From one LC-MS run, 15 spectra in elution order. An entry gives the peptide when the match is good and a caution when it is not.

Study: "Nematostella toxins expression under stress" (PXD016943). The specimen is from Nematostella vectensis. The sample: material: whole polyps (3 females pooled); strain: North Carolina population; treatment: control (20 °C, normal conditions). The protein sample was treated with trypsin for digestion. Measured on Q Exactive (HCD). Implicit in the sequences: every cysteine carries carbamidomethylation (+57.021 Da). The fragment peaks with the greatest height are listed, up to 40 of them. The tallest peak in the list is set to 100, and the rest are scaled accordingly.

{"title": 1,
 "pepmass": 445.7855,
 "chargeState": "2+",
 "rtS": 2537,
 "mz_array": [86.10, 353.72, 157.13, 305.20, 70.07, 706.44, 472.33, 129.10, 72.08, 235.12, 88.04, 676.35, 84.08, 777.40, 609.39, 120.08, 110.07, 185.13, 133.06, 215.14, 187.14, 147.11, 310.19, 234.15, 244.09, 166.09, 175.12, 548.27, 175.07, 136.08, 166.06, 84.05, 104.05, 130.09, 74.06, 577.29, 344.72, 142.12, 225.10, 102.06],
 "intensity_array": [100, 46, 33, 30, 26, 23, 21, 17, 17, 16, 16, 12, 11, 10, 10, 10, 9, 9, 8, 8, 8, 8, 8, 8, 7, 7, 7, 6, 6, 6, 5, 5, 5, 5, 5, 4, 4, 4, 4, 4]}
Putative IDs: {"ALPHAIIR": "45%", "ALPHAILR": "45%"}
Precursor neutral mass: 889.556 Da
Interpreted peaks, assuming the first: imm(P) 70.07; imm(L/I) 86.10; imm(H) 110.07; a2 157.13; y1 175.12; b2 185.13; int. PH 235.12; y5(2+) 305.20; y6(2+) 353.72; y4 472.33; y5 609.39; y6 706.44

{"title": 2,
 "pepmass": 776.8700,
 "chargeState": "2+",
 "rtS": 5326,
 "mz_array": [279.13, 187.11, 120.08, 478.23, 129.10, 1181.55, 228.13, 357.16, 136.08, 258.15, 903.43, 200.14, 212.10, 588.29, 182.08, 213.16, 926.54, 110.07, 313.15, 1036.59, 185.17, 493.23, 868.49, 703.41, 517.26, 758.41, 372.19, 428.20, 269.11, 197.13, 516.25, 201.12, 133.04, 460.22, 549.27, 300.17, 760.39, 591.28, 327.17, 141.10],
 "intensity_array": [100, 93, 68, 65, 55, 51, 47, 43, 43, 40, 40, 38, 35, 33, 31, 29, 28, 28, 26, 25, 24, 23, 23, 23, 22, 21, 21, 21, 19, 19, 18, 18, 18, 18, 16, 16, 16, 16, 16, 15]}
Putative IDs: {"SGINPFDSQEAKPY": "70%"}
Precursor neutral mass: 1551.725 Da
Interpreted peaks: imm(F) 120.08; imm(Y) 136.08; y1 182.08; b3 258.15; y2 279.13; b4 372.19; y10(2+) 591.28; y10 1181.55

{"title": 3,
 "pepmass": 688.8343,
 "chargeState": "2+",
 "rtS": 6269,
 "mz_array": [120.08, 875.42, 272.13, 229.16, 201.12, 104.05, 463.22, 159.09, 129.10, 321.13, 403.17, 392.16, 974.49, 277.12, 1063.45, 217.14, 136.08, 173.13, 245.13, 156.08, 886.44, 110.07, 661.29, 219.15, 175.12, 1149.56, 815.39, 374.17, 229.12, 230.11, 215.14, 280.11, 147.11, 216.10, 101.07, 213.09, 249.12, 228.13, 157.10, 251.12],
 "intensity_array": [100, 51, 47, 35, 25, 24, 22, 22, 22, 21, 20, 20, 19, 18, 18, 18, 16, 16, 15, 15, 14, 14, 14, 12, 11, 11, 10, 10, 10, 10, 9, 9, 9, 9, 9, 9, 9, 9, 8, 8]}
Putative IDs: {"ISIGMDVAASEFH": "65%"}
Precursor neutral mass: 1375.654 Da
Interpreted peaks: imm(M) 104.05; imm(H) 110.07; imm(F) 120.08; y1 156.08; a2 173.13; b2 201.12; int. AAS 230.11; int. GMDV 403.17; y6 661.29; y10 1063.45

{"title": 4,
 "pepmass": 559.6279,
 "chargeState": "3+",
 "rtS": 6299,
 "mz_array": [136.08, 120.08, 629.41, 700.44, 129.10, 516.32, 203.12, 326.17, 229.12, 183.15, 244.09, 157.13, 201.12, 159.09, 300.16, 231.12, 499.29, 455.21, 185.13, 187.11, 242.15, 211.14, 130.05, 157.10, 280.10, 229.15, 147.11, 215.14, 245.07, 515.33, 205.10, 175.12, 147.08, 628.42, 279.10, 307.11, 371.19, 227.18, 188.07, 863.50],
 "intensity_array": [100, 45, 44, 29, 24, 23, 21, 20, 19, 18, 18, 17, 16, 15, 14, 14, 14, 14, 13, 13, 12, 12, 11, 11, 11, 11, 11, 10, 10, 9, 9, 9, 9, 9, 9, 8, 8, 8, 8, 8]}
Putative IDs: {"MVEPIDEYAIQQLK": "90%"}
Precursor error: +7.6 ppm
Bonds covered: 6 of 13
Precursor neutral mass: 1675.862 Da
Interpreted peaks: y1-H2O 129.10; imm(Y) 136.08; y1 147.11; a2 203.12; b2 231.12; int. VEP 326.17; int. EPID 455.21; y4-NH3 499.29; y4 516.32; y5 629.41; y6 700.44; y7 863.50

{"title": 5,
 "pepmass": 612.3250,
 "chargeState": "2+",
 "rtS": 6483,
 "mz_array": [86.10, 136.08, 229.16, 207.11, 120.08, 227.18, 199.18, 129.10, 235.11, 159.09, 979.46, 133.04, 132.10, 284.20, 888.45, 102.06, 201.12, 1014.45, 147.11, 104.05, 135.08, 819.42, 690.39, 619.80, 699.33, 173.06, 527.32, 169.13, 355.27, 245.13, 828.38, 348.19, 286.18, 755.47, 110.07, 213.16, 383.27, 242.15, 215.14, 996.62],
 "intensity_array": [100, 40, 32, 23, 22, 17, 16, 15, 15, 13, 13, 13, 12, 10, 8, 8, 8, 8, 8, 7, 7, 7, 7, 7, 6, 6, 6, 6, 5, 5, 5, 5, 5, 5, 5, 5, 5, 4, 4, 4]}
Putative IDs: {"KLDGLYECIL": "90%"}
Precursor error: +7.1 ppm
Bonds covered: 5 of 9
Precursor neutral mass: 1222.635 Da
Interpreted peaks: imm(L/I) 86.10; imm(E) 102.06; y1 132.10; imm(C(cam)) 133.04; imm(Y) 136.08; y2-H2O 227.18; b5 527.32; b6 690.39; b7 819.42; b8 979.46

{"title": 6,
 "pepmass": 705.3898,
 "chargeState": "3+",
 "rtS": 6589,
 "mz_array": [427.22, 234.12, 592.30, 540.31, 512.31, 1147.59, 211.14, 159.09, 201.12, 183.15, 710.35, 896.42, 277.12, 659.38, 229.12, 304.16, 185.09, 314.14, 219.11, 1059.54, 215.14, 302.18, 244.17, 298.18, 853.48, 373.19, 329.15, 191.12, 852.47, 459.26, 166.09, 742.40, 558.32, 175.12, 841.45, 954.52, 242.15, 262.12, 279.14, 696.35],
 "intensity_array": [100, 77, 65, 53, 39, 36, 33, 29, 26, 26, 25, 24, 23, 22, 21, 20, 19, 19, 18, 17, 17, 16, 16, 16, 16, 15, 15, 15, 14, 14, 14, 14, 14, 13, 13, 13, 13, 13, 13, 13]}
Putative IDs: {"LTGNVDIQIVGDDLTVTNPK as its M+2 isotope": "90%"}
Bonds covered: 8 of 19
Precursor neutral mass: 2113.148 Da (M+2 peak)
Interpreted peaks: b2 215.14; y2 244.17; y4 459.26; y5 558.32; y6 659.38; b7-NH3 696.35; b8 841.45; b9 954.52; y10 1059.54

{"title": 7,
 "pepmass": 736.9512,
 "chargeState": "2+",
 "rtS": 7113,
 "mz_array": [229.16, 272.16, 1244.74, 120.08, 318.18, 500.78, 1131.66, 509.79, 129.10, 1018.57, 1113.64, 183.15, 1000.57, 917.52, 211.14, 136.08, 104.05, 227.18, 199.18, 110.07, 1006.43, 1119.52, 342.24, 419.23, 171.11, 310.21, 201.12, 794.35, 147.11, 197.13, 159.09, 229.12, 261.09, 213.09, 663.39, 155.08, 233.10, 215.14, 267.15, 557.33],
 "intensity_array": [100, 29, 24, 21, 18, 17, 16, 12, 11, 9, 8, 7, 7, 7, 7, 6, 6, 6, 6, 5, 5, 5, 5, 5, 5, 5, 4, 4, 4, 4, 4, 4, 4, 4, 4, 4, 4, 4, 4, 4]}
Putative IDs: {"IPVIGGHSGVTILPL": "90%"}
Precursor error: +7.9 ppm
Bonds covered: 6 of 14
Precursor neutral mass: 1471.888 Da
Interpreted peaks: imm(H) 110.07; int. IG 171.11; a2 183.15; int. PV 197.13; int. IL-CO 199.18; int. VT 201.12; b2 211.14; int. TI 215.14; int. IL 227.18; y2 229.16; b3 310.21; y3 342.24; b11-H2O(2+) 500.78; b11(2+) 509.79; b12-H2O(2+) 557.33; b10 917.52; b11-H2O 1000.57; b11 1018.57; b12-H2O 1113.64; b12 1131.66; b13 1244.74

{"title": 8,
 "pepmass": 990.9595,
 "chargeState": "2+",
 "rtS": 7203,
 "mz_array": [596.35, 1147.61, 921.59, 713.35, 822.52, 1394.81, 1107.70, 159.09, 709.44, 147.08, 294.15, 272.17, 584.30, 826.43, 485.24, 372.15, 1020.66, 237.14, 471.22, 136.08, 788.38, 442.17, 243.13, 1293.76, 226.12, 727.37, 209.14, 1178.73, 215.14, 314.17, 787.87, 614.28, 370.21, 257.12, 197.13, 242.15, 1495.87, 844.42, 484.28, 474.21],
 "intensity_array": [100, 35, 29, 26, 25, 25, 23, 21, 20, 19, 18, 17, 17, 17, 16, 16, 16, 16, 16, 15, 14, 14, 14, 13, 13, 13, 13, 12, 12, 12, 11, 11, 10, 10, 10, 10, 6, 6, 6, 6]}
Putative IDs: {"EDGWDTEPFTLQEIDGK as its M+1 isotope": "60%"}
Precursor neutral mass: 1979.904 Da (M+1 peak)
Interpreted peaks: imm(W) 159.09; y10 1147.61

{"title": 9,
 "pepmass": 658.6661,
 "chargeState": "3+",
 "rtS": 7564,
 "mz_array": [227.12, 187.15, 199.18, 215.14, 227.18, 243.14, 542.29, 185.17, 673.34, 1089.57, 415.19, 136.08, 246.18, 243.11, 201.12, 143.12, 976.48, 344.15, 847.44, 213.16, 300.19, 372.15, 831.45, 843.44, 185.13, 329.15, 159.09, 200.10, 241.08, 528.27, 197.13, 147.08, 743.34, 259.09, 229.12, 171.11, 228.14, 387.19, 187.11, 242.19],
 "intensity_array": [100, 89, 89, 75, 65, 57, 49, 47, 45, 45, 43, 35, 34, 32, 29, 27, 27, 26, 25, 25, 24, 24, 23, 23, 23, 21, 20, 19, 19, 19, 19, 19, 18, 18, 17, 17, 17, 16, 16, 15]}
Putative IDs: {"VINDNFGLEEGLMTTIHA": "90%"}
Precursor error: +10.1 ppm
Bonds covered: 5 of 17
Precursor neutral mass: 1972.976 Da
Interpreted peaks: a2 185.17; b2 213.16; y2 227.12; y5 542.29; y6 673.34; b7-NH3 743.34; y8 843.44

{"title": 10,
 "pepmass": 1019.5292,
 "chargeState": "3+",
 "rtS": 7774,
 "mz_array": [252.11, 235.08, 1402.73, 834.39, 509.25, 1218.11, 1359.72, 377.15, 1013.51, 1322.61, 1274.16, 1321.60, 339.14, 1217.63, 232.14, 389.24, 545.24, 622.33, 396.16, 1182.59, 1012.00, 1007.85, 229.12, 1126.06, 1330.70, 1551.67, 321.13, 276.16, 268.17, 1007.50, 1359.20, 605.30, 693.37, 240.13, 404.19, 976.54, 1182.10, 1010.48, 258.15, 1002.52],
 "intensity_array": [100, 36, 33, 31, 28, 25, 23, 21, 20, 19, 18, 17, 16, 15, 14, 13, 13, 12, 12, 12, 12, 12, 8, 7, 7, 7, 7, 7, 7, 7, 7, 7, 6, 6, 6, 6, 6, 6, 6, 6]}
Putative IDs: {"NHSGILALLDEECLRPGEVSDLTFLEK as its M+1 isotope": "90%"}
Bonds covered: 8 of 26
Precursor neutral mass: 3055.566 Da (M+1 peak)
Interpreted peaks: int. LD 229.12; b2-NH3 235.08; b2 252.11; y2-H2O 258.15; y2 276.16; b3-H2O 321.13; b3 339.14; y3 389.24; b4 396.16; b5 509.25; b6-NH3 605.30; b6 622.33; b7 693.37; precursor-NH3(3+) 1013.51; y20(2+) 1182.10; y20(2+) M+1 1182.59; y21(2+) 1217.63; y22(2+) 1274.16; y23(2+) 1330.70; y24(2+) 1359.20; y25(2+) 1402.73

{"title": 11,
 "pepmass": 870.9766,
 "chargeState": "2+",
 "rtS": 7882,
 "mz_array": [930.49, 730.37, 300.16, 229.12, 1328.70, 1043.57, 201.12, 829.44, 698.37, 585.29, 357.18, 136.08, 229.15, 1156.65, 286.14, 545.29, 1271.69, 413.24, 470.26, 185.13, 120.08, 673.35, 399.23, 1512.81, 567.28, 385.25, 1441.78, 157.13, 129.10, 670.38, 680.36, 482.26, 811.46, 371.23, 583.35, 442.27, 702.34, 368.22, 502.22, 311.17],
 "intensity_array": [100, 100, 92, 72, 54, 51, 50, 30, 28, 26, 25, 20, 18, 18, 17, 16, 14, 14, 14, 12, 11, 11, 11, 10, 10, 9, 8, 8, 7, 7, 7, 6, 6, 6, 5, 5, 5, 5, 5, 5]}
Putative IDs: {"DIALGDLITVGQCRPL": "99%"}
Precursor error: +8.4 ppm
Bonds covered: 13 of 15
Precursor neutral mass: 1739.939 Da
Interpreted peaks: int. IA-CO 157.13; int. IA 185.13; a2 201.12; b2 229.12; y2 229.15; int. LGD 286.14; b3 300.16; int. ALGD 357.18; int. ITVG 371.23; y3 385.25; int. LGDL 399.23; b4 413.24; a5 442.27; b5 470.26; int. GQCR 502.22; y4 545.29; b6-H2O 567.28; b6 585.29; a7 670.38; y5 673.35; b7-H2O 680.36; b7 698.37; y6 730.37; b8 811.46; y7 829.44; y8 930.49; y9 1043.57; y10 1156.65; y11 1271.69; y12 1328.70; y13 1441.78

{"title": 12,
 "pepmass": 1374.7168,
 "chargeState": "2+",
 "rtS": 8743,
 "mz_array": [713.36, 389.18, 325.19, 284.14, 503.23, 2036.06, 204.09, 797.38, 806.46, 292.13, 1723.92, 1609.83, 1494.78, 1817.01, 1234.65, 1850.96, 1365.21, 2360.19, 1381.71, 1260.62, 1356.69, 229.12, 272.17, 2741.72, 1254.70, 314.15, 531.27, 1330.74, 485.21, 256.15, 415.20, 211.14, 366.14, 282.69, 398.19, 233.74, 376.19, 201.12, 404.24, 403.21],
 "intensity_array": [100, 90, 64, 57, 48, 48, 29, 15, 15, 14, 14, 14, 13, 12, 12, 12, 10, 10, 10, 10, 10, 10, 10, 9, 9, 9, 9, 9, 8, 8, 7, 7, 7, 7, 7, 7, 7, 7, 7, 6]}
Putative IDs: {"AIDRGPPVLAEDFLDIQGQPINPWS": "90%"}
Precursor error: +9.9 ppm
Bonds covered: 9 of 24
Precursor neutral mass: 2747.419 Da
Interpreted peaks: int. ID-CO 201.12; int. PI 211.14; int. ID 229.12; int. PW-CO 256.15; int. PW 284.14; y2 292.13; int. QGQ 314.15; int. PIN 325.19; y3 389.18; y4-H2O 485.21; y4 503.23; y6 713.36; b8 806.46; b12 1234.65; b13 1381.71; b15 1609.83; b17 1850.96; b19 2036.06

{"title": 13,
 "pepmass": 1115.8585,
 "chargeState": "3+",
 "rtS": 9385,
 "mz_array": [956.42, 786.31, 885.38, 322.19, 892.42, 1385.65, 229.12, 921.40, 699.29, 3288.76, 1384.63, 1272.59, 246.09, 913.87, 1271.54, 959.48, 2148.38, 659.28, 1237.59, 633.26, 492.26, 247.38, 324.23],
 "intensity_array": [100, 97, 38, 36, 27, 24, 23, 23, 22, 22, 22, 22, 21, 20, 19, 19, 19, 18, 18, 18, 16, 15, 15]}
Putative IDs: {"EKMDLIDLEDETIDAEVLDSLAVSM[Oxidation]DDFR as its M+2 isotope": "90%"}
Bonds covered: 5 of 28
Precursor neutral mass: 3344.554 Da (M+2 peak)
Interpreted peaks: int. DL 229.12; y2 322.19; y6 786.31; y7 885.38; y8-CH4SO 892.42; y8 956.42; y12 1384.63

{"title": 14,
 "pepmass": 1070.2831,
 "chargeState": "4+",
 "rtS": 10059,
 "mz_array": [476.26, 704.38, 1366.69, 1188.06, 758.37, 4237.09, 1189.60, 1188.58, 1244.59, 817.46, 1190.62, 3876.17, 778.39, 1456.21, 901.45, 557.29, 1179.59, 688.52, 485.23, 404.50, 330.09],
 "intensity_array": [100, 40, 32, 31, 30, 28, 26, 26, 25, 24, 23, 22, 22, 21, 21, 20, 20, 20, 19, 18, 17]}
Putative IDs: {"SVM[Oxidation]DAGQLVSDDLVVELIDDNLTKPECQNGWLLDGFPR as its M+3 isotope": "55%"}
Precursor neutral mass: 4277.103 Da (M+3 peak)
Interpreted peaks: y4 476.26; y6 704.38; y7 817.46; y20(2+) 1188.06; y25-NH3(2+) 1456.21

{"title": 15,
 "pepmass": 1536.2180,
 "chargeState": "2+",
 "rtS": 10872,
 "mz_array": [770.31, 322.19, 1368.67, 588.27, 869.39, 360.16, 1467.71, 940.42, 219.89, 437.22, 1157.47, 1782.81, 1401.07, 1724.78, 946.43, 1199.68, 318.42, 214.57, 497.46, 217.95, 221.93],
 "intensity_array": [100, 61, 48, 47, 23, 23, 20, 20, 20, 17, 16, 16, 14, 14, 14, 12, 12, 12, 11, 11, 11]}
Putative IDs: {"MDLIDLEDETIDAEVLDSLAVSMDDFR as its M+1 isotope": "90%"}
Bonds covered: 10 of 26
Precursor neutral mass: 3070.421 Da (M+1 peak)
Interpreted peaks: y2 322.19; b3 360.16; y3 437.22; b5 588.27; y6 770.31; y7 869.39; y8 940.42; y12 1368.67; y13 1467.71; y16 1782.81